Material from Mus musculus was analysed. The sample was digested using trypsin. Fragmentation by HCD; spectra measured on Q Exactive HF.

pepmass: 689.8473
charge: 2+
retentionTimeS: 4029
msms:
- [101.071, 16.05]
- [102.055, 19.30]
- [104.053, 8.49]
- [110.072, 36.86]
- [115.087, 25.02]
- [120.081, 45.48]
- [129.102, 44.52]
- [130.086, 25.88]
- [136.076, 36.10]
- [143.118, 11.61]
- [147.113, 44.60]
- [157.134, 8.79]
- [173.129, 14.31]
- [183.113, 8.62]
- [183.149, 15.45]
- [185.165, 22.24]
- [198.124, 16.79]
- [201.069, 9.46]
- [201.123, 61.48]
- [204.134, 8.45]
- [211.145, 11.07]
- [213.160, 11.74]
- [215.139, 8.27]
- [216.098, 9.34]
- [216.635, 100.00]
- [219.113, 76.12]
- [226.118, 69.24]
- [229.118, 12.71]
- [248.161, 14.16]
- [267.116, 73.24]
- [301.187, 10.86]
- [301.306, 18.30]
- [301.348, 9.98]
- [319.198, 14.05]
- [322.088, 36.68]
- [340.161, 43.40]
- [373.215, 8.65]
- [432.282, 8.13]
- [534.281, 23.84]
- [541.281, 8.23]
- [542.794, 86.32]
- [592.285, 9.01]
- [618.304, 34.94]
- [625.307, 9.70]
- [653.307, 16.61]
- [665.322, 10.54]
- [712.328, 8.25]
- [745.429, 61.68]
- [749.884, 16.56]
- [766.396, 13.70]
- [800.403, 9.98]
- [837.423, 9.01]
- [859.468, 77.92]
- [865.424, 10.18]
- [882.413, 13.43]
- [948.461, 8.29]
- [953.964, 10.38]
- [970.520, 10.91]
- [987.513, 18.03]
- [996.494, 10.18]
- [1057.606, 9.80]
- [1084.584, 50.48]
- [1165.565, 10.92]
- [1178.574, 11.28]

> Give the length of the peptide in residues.
Length: 12 residues.

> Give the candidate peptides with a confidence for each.
YMPQNPCIIATK (99%)

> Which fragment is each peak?
101.07	immonium Q
104.05	immonium M
129.10	y1-18
130.09	y1-17
136.08	immonium Y
147.11	y1
248.16	y2
267.12	a2
301.19	y3-18
319.20	y3
340.16	int PQN
373.22	y7(2+)
432.28	y4
534.28	y10-17(2+)
542.79	y10(2+)
653.31	int PQNPCI
745.43	y7
859.47	y8
1084.58	y10